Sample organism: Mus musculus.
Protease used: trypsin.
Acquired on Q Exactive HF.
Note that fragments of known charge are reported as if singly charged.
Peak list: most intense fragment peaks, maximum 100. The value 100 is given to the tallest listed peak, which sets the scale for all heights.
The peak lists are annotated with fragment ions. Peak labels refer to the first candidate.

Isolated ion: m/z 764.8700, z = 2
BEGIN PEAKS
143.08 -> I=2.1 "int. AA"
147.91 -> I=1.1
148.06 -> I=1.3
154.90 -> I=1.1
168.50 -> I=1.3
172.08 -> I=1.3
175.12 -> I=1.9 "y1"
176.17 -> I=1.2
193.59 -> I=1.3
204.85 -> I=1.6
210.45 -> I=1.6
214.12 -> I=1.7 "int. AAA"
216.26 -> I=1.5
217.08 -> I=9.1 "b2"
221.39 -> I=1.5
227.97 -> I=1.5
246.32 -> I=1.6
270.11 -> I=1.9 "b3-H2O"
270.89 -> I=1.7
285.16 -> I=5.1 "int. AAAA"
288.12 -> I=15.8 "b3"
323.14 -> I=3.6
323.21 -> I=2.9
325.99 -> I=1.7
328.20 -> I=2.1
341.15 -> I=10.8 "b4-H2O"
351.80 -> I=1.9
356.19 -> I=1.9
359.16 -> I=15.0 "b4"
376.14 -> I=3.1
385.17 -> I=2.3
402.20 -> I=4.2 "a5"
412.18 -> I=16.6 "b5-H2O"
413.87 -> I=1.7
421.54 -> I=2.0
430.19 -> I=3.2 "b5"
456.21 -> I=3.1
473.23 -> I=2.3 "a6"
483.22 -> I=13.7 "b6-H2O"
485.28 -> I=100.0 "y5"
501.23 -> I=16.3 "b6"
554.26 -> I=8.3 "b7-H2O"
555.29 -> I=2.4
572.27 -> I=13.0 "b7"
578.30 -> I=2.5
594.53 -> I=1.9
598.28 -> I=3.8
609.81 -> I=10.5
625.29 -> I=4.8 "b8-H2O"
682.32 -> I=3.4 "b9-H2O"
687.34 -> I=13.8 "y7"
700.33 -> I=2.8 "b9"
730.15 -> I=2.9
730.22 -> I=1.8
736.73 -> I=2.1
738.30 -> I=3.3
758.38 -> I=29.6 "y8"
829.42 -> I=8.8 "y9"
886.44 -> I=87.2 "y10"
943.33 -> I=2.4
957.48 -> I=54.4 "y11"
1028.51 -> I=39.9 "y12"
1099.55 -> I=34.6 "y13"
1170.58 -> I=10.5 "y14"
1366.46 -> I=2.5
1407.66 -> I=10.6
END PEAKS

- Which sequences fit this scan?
  SEAAAAAAGAASDPAAAR (prob. 99%)

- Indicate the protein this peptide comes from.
  N-alpha-acetyltransferase 30 (Naa30, Q8CES0), residues 150 to 167.

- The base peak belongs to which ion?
  The annotation at m/z 485.28 is y5, which stands for the last 5 residues (PAAAR), charge 1+.

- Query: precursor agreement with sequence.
  Calc. m/z 764.8712, error -1.5 ppm.

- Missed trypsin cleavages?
  Zero missed sites.